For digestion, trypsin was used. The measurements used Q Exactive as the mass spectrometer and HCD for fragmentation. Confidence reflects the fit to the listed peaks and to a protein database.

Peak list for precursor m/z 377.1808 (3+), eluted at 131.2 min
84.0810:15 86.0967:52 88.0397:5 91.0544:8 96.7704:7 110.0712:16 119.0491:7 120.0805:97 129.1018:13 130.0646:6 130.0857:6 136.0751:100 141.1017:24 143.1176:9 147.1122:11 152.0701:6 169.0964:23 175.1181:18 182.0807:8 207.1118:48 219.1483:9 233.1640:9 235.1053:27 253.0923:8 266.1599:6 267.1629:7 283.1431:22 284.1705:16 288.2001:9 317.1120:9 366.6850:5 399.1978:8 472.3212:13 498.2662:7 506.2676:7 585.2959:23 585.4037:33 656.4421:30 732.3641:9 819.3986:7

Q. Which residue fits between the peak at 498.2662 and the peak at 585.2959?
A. The separation is 87.0297, consistent with serine (S) at residue mass 87.0320.

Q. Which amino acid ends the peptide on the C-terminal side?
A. K, that is, lysine.

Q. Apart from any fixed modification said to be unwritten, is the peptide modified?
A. The answer is no.

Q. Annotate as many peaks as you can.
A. 147.1122 y1 | 284.1705 y2 | 399.1978 y3 | 498.2662 y4 | 585.2959 y5 | 732.3641 y6 | 366.6850 y6^2 | 819.3986 y7 | 129.1018 y1-H2O | 130.0857 y1-NH3 | 266.1599 y2-H2O | 283.1431 a2 | 207.1118 internal-FS-CO | 235.1053 internal-FS | 253.0923 internal-DH | 84.0810 Imm-K-NH3 | 88.0397 Imm-D | 110.0712 Imm-H | 120.0805 Imm-F | 136.0751 Imm-Y

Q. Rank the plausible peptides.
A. {"YFSFSVDHK": "99%"}

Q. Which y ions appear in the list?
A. y1, y2, y3, y4, y5, y6 and y7.

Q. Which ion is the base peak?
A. That's Imm-Y at m/z 136.0751, in other words the immonium ion of tyrosine.

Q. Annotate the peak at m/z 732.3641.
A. That peak, m/z 732.3641, is y6: the last 6 residues (FSVDHK), charge 1+.

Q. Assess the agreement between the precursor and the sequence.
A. Since the calculated m/z is 377.1819, the error works out to -3.0 ppm.